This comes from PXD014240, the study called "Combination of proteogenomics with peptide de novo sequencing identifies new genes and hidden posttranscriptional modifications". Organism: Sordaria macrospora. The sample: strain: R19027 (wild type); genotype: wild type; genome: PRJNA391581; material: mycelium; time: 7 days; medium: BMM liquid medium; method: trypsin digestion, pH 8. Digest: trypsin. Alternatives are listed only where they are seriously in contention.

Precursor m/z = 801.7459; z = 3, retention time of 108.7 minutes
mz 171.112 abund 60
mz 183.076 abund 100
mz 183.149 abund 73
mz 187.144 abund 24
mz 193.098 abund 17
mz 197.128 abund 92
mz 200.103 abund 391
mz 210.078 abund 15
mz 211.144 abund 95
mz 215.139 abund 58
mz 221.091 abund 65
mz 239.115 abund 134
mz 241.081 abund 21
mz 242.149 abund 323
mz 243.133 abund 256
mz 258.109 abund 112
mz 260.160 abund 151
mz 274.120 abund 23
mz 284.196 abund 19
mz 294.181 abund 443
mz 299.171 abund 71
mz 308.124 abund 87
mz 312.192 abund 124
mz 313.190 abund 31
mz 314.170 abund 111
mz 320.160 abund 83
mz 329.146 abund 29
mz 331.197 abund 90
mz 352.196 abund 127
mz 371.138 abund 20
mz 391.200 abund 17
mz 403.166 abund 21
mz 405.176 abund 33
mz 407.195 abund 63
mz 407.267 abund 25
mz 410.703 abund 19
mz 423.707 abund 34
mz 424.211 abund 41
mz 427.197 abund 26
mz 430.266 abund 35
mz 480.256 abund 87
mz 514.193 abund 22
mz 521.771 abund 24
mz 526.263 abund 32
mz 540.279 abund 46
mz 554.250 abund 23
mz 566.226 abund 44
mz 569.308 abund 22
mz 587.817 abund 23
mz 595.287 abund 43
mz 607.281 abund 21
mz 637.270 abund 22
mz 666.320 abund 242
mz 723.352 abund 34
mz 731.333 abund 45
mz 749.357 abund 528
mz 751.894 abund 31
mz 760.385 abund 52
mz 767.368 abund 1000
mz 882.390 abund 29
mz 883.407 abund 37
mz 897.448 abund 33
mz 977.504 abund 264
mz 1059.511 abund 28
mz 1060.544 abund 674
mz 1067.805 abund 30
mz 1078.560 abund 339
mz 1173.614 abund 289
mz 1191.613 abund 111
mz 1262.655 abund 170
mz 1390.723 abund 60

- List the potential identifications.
    THLQDATPLTLAQEFSGYVAQL (confidence 99%)

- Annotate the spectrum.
  y2 260.160
y3 331.197
y4 430.266
b2 239.115
b3 352.196
b4 480.256
b5 595.287
b6 666.320
b7 767.368
b9 977.504
b10 1078.560
b11 1191.613
b12 1262.655
b13 1390.723
b14²⁺ 760.385
y2-H2O 242.149
y2-NH3 243.133
y3-NH3 314.170
b7-H2O 749.357
b8-H2O²⁺ 423.707
b10-H2O 1060.544
b11-H2O 1173.614
b11-NH3²⁺ 587.817
b17-NH3²⁺ 897.448
int. VA 171.112
int. PL-CO 183.149
int. LT-CO 187.144
int. GY-CO 193.098
int. LT-H2O 197.128
int. AQ 200.103
int. PL 211.144
int. LT 215.139
int. GY 221.091
int. QE 258.109
int. TPL-H2O 294.181
int. VAQ 299.171
int. SGY 308.124
int. TPL 312.192
int. GYV 320.160
int. AQE 329.146
int. GYVA 391.200
int. QEF 405.176
int. SGYV 407.195